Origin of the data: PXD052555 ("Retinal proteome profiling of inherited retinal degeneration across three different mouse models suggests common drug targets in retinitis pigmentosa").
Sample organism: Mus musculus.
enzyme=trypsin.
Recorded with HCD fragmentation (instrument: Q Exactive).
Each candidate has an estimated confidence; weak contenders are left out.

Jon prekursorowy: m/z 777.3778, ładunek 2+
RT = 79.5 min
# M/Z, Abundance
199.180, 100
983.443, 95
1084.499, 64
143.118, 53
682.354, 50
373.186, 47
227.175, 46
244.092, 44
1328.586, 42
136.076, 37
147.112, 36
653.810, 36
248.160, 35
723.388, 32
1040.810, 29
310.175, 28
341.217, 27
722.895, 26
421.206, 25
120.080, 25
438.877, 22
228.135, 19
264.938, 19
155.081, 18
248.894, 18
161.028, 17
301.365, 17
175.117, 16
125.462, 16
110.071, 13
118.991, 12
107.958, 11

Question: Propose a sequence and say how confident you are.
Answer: LLNETGDEPFQYK, probability 99%

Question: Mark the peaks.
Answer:
a2: 199.180
y8: 983.443
y9: 1084.499
y5: 682.354
internal PFQ: 373.186
b2: 227.175
internal NE: 244.092
immonium Y: 136.076
y1: 147.112
y2: 310.175
b3: 341.217
y3-NH3: 421.206
immonium F: 120.080
internal LN: 228.135